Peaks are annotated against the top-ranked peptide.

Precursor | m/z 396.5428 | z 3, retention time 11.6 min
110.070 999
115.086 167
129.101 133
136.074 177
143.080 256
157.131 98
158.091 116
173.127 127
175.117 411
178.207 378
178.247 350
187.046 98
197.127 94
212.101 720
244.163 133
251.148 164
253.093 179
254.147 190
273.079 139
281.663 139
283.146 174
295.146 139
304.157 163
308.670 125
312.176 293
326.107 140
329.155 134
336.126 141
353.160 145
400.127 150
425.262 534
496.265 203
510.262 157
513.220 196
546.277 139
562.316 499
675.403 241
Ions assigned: [(110.07, "immonium H"), (158.09, "y1-NH3"), (175.12, "y1"), (251.15, "int LH"), (253.09, "b2"), (281.66, "y4 2+"), (295.15, "y2-NH3"), (312.18, "y2"), (400.13, "b3"), (425.26, "y3"), (513.22, "b4"), (562.32, "y4"), (675.40, "y5")]
Likeliest peptide: HDM(+15.99)ILHLHR
Reliability: near certain
PTMs: oxidation on M3 | Molecular formula: C51H82N18O13S | Neutral mass: 1186.607 Da

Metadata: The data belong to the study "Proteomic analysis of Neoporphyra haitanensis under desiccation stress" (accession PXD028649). The origin of the sample is Pyropia haitanensis. The peptides result from digestion with trypsin. Instrument = Orbitrap Fusion Lumos; fragmentation = HCD.